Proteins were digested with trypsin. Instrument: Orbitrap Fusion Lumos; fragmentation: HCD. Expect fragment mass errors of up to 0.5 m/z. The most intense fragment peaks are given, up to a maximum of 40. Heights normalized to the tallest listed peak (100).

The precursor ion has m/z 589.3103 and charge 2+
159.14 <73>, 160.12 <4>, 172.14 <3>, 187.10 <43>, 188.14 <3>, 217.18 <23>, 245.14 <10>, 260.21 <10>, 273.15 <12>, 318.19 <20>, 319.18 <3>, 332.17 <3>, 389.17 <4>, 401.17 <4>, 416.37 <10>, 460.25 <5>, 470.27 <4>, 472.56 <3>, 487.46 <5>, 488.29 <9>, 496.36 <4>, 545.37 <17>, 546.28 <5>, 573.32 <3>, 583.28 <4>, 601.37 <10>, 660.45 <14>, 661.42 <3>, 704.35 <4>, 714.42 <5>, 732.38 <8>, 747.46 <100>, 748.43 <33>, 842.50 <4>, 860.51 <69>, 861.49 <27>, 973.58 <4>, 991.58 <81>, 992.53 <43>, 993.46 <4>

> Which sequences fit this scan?
SVMLSDEGVIK
Est. probability: 0.99
Runners-up: n/a

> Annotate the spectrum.
747.46 = y7, 991.58 = y9, 159.14 = a2, 860.51 = y8, 992.53 = y9 iso1, 187.10 = b2, 748.43 = y7 iso1, 861.49 = y8 iso1, 318.19 = b3, 545.37 = y5, 660.45 = y6, 273.15 = y5++, 260.21 = y2, 416.37 = y4, 546.28 = y5 iso1, 496.36 = y9++, 973.58 = y9-H2O, 842.50 = y8-H2O, 661.42 = y6 iso1

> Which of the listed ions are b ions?
b2 and b3.

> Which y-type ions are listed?
y2, y4, y5, y6, y7, y8 and y9.

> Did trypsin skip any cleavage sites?
Zero missed sites.